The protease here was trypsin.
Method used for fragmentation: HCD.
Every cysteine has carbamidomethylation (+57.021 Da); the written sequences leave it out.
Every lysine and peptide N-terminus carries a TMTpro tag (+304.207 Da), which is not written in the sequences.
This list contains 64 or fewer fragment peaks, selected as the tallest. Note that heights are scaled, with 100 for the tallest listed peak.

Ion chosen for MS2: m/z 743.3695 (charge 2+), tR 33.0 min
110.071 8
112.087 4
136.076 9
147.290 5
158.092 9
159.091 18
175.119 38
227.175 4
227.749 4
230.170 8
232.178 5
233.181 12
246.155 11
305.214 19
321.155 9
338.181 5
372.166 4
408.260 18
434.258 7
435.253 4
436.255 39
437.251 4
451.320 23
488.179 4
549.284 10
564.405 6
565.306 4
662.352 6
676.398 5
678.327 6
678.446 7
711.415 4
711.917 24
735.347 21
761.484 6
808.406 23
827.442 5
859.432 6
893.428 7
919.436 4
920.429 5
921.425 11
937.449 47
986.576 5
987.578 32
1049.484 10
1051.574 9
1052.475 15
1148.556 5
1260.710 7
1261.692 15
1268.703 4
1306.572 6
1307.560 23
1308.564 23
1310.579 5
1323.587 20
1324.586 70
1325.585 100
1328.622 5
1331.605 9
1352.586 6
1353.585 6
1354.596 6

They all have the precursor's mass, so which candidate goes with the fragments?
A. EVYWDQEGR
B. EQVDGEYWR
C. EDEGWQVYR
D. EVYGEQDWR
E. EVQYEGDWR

C

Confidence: almost certain, 99%
Annotation: 175.119 = y1, 338.181 = y2, 437.251 = y3, 565.306 = y4, 808.406 = y6, 937.449 = y7, 1052.475 = y8, 434.258 = b1, 549.284 = b2, 678.327 = b3, 735.347 = b4, 921.425 = b5, 1049.484 = b6, 1148.556 = b7, 158.092 = y1-NH3, 321.155 = y2-NH3, 919.436 = y7-H2O, 920.429 = y7-NH3, 893.428 = a5, 372.166 = int(GWQ), 488.179 = int(DEGW), 112.087 = imm. R-NH3, 136.076 = imm. Y, 159.091 = imm. W, 305.214 = whole tag